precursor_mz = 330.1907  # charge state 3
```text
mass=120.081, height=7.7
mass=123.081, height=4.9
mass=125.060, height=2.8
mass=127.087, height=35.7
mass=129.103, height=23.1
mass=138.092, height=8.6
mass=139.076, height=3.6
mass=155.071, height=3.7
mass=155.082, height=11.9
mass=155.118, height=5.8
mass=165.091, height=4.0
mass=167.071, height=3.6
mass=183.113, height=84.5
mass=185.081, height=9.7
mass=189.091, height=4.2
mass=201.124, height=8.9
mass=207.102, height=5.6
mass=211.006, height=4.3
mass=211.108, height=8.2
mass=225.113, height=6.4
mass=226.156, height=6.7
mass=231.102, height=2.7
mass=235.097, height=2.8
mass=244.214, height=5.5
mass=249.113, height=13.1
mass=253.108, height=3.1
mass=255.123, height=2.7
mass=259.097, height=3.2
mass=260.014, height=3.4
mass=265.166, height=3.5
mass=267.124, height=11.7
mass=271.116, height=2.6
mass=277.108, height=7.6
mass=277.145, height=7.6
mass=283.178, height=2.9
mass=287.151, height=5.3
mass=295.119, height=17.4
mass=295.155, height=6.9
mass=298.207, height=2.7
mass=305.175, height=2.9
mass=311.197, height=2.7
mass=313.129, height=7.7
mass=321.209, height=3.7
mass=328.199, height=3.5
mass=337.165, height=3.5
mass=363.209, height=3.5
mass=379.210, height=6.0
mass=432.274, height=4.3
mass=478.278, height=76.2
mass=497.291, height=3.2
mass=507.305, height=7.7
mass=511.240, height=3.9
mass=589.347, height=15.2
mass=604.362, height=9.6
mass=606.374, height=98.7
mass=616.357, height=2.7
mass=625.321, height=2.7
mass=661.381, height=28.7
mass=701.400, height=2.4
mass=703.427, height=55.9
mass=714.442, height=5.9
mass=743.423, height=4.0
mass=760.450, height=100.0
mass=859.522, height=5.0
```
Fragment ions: 478.278 -> y4; 606.374 -> y5 +K; 703.427 -> y6 +P; 760.450 -> y7 +G; 859.522 -> y8 +V; 589.347 -> y5-17; 743.423 -> y7-17; 211.108 -> b2-18; 201.124 -> a2; 127.087 -> internal-GP-28; 155.082 -> internal-GP; 226.156 -> internal-PK; 283.178 -> internal-GPK; 432.274 -> internal-KFR; 120.081 -> immonium F
Candidates:
1. EVGPKFRGV (99%)
Elemental formula: C45H73N13O12; Monoisotopic mass: 987.5502 Da; Precursor mass error: +0.1 ppm; Share of listed intensity explained: 54%; Source protein: Protein AAR2 homolog (AAR2, Q9Y312); Organism: Homo sapiens; Neutral mass: 987.550 Da; Residues the ladder does not order: F6-V9

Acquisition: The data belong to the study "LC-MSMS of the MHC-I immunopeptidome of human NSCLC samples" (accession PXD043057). Sample source (organism): Homo sapiens. Recorded for this sample: material: lung tumor tissue; clinical group: non-small cell lung carcinoma; extract: MHC class I immunoprecipitation (W6/32), eluted peptides. Measurement was carried out with no protease digestion. What were the spectra measured on? orbitrap.